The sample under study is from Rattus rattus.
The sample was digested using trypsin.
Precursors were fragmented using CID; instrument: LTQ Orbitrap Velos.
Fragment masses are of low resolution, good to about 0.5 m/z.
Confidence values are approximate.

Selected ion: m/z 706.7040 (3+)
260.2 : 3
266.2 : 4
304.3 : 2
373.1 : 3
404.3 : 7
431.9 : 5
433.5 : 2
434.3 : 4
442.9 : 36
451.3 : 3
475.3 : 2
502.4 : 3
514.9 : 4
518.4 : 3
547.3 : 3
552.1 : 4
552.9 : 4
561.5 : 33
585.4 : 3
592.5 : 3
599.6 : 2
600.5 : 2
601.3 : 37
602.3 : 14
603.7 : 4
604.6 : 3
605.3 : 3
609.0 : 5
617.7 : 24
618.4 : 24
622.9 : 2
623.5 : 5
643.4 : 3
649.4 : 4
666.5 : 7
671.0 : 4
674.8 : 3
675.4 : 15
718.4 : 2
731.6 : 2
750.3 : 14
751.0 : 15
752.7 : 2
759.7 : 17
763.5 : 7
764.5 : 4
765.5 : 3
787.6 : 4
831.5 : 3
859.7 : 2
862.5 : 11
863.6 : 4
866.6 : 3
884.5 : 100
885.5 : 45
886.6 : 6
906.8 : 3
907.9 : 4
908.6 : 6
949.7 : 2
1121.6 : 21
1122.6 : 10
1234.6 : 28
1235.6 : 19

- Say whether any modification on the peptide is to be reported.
  Yes. Modification(s): an iTRAQ 8-plex tag on the N-terminus.

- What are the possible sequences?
  [iTRAQ8plex]-VNSSAVSDGLPSVPAEER
Confidence: 99%
Other possibilities: none close

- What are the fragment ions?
  884.5 (y8), 885.5 (y8 isotope), 601.3 (y5), 442.9 (y8 2+), 561.5 (b9 2+), 1234.6 (b10), 617.7 (b10 2+), 1121.6 (b9), 1235.6 (b10 isotope), 759.7 (b13 2+), 675.4 (b4-NH3), 750.3 (b13-H2O 2+), 602.3 (y5 isotope), 862.5 (b6), 1122.6 (b9 isotope), 404.3 (b1), 666.5 (b11 2+), 763.5 (b5), 863.6 (b6 isotope), 787.6 (y7), 764.5 (b5 isotope), 585.4 (y11 2+), 518.4 (b2), 605.3 (b3), 949.7 (b7), 304.3 (y2)

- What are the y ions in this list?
  y2, y5, y7, y8 and y11.

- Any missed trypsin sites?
  No missed sites.

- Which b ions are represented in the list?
  b1, b2, b3, b5, b6, b7, b9, b10, b11 and b13.

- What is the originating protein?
  Crystallin beta-gamma domain containing 3 (Crybg3, M0RDY6, Rattus norvegicus), residues 400 to 417.